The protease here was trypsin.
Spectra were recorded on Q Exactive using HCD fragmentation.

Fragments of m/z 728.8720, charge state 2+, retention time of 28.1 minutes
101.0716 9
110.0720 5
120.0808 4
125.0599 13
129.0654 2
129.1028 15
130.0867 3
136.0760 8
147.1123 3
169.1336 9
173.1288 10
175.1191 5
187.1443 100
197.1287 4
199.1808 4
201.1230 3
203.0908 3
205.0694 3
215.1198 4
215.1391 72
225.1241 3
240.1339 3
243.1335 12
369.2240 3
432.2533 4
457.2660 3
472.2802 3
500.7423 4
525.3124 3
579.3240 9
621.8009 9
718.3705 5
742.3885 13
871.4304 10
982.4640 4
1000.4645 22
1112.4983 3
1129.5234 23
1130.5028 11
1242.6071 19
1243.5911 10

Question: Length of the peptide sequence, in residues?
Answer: It contains 11 residues.

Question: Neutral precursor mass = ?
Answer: The value is 1455.729 Da, the product of (m/z − 1.00728) and 2.

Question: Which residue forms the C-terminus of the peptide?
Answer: Lysine (K)

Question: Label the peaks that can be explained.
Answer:
120.0808  F immonium
129.1028  y1-18
130.0867  y1-17
136.0760  Y immonium
147.1123  y1
187.1443  a2
197.1287  b2-18
215.1391  b2
225.1241  int. LE-18
243.1335  int. LE
432.2533  y3
457.2660  b4
500.7423  y7^2
579.3240  y4
621.8009  y9^2
742.3885  y5
871.4304  y6
982.4640  y7-18
1000.4645  y7
1112.4983  y8-17
1129.5234  y8
1242.6071  y9

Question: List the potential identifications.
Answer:
* TLLEEEYFREK (almost certain)

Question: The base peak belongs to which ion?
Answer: m/z 187.1443: a2, the first 2 residues (TL), charge 1+, minus CO.

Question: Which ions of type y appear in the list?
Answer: y1, y3, y4, y5, y6, y7, y8 and y9.

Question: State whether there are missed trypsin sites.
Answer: 1, located after R9.